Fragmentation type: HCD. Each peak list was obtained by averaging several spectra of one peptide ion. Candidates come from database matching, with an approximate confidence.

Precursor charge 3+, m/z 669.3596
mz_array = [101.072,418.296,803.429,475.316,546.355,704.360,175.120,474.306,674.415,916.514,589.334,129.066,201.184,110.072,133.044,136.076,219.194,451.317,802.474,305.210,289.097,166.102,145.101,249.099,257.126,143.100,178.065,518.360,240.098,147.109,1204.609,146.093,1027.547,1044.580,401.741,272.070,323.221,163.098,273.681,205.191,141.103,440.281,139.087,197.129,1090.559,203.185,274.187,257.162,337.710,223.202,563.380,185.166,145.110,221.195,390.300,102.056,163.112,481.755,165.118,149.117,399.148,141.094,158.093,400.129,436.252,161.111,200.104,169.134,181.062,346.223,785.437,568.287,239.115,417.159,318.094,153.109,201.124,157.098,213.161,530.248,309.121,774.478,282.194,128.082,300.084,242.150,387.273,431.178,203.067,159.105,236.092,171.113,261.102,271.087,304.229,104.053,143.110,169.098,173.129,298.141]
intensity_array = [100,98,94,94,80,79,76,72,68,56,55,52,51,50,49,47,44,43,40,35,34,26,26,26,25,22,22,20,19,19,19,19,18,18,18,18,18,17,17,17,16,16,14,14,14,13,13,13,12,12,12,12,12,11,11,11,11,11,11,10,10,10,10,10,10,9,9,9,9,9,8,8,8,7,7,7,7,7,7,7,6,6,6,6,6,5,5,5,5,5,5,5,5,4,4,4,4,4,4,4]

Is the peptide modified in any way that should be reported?
Yes. Modification list: an iTRAQ 8-plex tag on the N-terminus and carbamidomethylation on C6.

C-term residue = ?
Arginine, R.

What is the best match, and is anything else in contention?
(+304.21)-LGAQQC(+57.02)QLVDDSLVR
ID confidence: secure, 99%
Alternatives: none

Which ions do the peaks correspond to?
- 101.072: immonium Q
- 418.296: b1
- 803.429: y7
- 475.316: b2
- 546.355: b3
- 704.360: y6
- 175.120: y1
- 474.306: y4
- 674.415: b4
- 916.514: y8
- 589.334: y5
- 129.066: GA internal
- 133.044: immonium C(cam)
- 802.474: b5
- 305.210: cleaved tag
- 289.097: QC(+57.02) internal
- 257.126: QQ internal
- 518.360: a3
- 1204.609: y10
- 1027.547: y9-NH3
- 1044.580: y9
- 1090.559: b7
- 274.187: y2
- 257.162: y2-NH3
- 185.166: LV-CO internal
- 390.300: a1
- 158.093: y1-NH3
- 200.104: AQ internal
- 417.159: QQC(+57.02) internal
- 318.094: DDS internal
- 201.124: SL internal
- 213.161: LV internal
- 530.248: QC(+57.02)QL internal
- 774.478: a5
- 300.084: DDS-H2O internal
- 242.150: QL internal
- 387.273: y3
- 431.178: DDSL internal
- 203.067: DS internal
- 261.102: QC(+57.02)-CO internal
- 173.129: SL-CO internal

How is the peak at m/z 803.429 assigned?
For m/z 803.429, the assignment is y7: the last 7 residues (VDDSLVR), charge 1+.

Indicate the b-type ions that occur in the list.
b1, b2, b3, b4, b5 and b7.